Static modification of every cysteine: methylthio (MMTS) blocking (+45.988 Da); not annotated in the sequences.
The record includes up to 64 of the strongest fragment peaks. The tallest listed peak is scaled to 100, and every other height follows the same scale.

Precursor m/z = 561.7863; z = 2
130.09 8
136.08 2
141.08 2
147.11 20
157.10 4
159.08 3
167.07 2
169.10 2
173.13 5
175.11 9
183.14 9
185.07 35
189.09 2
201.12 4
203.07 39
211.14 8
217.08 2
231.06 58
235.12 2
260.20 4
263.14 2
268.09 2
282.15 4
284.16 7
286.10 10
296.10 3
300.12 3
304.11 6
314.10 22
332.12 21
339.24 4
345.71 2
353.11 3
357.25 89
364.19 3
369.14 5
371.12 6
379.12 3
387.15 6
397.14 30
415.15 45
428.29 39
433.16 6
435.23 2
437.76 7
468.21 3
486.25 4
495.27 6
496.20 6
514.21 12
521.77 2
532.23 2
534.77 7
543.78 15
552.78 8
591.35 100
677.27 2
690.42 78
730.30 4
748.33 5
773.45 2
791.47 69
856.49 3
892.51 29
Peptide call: DDTTVYAPIK
Match confidence: very strong
Modifications: none
Theoretical neutral mass: 1121.5605 Da
Matched intensity: 71%
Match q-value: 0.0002
Protein's organism: Heligmosomoides polygyrus
Measured neutral mass: 1121.558 Da
Residues whose order the peaks leave open: none
Ion assignments:
m/z 147.11: y1+ +K
m/z 260.20: y2+ +I
m/z 357.25: y3+ +P
m/z 428.29: y4+ +A
m/z 591.35: y5+ +Y
m/z 690.42: y6+ +V
m/z 345.71: y6++
m/z 791.47: y7+ +T
m/z 892.51: y8+ +T
m/z 231.06: b2+ +DD
m/z 433.16: b4+ +TT
m/z 532.23: b5+ +V
m/z 130.09: y1-NH3+
m/z 339.24: y3-H2O+
m/z 773.45: y7-H2O+
m/z 437.76: y8-H2O++
m/z 495.27: y9-H2O++
m/z 314.10: b3-H2O+
m/z 415.15: b4-H2O+
m/z 514.21: b5-H2O+
m/z 677.27: b6-H2O+
m/z 304.11: a3+
m/z 552.78: parent-H2O++
m/z 169.10: int(AP)
m/z 173.13: int(TV-CO)
m/z 189.09: int(DT-CO)
m/z 201.12: int(TV)
m/z 211.14: int(PI)
m/z 217.08: int(DT)
m/z 263.14: int(VY)
m/z 364.19: int(TVY)
m/z 136.08: imm(Y)

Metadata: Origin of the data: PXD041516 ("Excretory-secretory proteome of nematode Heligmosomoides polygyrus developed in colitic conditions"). Organism(s): Heligmosomoides polygyrus bakeri. The study compares the excretory-secretory proteins of Heligmosomoides polygyrus bakeri fourth-stage larvae, males and females, that developed in mice with dextran sulphate sodium-induced colitis or in untreated control mice. Larvae were collected six days after infection, cultured by sex, and their secreted proteins identified by LC-MS/MS. Conditions of this sample: material: excretory-secretory products; time: L4 stage (6 days post infection). Digestion protease: trypsin. MS used: LTQ Orbitrap Elite.